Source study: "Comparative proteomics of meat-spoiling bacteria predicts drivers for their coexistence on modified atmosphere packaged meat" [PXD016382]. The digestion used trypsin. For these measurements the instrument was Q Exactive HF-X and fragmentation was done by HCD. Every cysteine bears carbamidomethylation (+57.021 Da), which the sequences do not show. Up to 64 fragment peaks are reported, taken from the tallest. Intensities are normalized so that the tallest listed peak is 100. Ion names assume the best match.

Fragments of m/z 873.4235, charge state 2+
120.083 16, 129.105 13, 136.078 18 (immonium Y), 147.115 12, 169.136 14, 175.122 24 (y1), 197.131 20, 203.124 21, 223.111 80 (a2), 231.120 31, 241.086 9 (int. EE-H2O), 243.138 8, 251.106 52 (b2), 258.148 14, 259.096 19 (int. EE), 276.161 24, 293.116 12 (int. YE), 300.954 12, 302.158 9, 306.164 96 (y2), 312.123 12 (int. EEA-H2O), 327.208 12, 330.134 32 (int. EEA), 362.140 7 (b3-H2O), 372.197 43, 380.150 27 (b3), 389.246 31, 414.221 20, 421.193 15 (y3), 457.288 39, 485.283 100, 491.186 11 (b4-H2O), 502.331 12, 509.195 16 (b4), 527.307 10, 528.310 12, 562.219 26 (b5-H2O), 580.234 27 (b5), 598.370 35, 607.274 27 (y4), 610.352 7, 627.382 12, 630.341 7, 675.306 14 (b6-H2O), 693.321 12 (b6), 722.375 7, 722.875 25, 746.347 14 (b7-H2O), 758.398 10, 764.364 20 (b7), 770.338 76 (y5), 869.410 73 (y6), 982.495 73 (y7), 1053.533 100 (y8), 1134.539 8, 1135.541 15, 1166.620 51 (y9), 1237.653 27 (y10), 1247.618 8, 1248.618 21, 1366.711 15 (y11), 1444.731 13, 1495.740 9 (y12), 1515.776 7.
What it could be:
1. SYEEALALVYWDMR	99%
Elemental formula: C80H116N18O24S
Theoretical neutral mass: 1744.8131 Da
Share of listed intensity explained: 61%
Backbone bonds with an ion: 12 of 13
Observed mass: 1744.832 Da
Order not fixed by the main ion series: S1-Y2